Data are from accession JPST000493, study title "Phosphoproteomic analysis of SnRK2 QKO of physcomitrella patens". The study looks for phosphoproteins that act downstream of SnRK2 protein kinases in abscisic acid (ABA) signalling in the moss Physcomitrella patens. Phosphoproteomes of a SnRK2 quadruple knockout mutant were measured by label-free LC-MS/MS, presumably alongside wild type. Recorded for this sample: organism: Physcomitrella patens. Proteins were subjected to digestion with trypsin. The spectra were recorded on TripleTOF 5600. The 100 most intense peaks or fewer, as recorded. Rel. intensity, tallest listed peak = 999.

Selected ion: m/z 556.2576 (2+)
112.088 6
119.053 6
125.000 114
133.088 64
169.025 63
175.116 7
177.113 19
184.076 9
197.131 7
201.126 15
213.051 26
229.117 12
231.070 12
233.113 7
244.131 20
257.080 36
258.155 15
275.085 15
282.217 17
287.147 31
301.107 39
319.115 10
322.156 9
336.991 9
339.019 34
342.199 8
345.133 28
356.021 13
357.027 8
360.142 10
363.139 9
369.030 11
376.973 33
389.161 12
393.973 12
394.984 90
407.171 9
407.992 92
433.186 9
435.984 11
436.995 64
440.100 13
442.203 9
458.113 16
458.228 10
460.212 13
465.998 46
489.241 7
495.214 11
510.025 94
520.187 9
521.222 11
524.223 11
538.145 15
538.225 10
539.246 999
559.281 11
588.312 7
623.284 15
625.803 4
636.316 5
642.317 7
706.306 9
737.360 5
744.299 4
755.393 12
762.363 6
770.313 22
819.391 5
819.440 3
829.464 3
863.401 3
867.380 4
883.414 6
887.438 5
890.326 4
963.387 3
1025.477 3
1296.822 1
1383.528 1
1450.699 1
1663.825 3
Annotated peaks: y1 (175.116), y2 (322.156), y4 (524.223), y5 (623.284), y6 (770.313), y7 (883.414), y7 2+ (442.203), b2 (229.117), b3 (342.199), b4 (489.241), b5 (588.312), y2-CH4SO (258.155), y4-CH4SO (460.212), y5-CH4SO (559.281), a2 (201.126), R-NH3 immonium (112.088)
Sequence: DIIM[Oxidation]VSDM[Oxidation]R
How sure: 90%
Alternative assignments: none close
Elemental formula: C44H78N12O17S2 | Theoretical neutral mass: 1110.5049 Da | Matched intensity: 7% | Bond coverage: 6 of 8 | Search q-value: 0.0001 | Order not fixed by the main ion series: D1-I2, S6-D7